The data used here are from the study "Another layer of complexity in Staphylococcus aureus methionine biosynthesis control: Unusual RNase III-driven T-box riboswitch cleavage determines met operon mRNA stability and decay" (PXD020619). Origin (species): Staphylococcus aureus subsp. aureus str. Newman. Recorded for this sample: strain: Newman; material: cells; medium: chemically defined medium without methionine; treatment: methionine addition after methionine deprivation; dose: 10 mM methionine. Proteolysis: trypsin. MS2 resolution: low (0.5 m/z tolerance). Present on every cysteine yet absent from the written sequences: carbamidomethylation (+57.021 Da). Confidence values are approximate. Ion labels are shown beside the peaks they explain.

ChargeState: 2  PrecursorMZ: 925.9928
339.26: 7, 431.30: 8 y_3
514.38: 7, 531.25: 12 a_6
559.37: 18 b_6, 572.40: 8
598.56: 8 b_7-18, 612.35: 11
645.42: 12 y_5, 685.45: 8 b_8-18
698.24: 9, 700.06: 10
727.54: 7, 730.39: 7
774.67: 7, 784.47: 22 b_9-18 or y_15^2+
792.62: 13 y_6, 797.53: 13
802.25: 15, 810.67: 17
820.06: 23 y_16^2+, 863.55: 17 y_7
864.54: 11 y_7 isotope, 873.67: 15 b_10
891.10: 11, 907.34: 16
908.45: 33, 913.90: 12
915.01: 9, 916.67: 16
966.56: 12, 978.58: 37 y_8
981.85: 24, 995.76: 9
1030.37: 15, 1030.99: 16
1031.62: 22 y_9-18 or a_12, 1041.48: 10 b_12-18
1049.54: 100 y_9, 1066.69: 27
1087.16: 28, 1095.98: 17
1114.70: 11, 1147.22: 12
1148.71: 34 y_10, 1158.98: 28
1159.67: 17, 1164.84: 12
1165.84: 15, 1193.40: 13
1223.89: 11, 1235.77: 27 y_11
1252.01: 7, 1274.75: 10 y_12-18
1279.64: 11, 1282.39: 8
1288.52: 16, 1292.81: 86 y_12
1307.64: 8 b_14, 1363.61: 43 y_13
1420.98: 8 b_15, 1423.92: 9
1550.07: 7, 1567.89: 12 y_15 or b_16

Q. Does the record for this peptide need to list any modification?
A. Yes, a heavy SILAC label on K18.

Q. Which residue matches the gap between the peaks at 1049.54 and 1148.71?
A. Gap: 99.17 | Match: valine (V) | Residue mass: 99.07

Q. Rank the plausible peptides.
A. VLAGFAGSVADAFTLFEK(+8.01) [0.99]